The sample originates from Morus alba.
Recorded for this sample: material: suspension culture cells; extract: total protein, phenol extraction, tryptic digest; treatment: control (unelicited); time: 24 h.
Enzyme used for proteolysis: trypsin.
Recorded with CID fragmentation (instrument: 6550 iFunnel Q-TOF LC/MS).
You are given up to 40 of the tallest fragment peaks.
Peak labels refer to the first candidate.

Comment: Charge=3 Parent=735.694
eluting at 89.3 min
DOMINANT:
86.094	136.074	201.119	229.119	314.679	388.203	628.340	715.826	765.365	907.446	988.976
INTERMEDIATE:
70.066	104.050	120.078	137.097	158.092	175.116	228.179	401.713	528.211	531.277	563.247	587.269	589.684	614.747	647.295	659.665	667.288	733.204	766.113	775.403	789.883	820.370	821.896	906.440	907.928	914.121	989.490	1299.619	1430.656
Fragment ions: nothing assigned
Proposed peptide: unassigned
Neutral mass: 2204.060 Da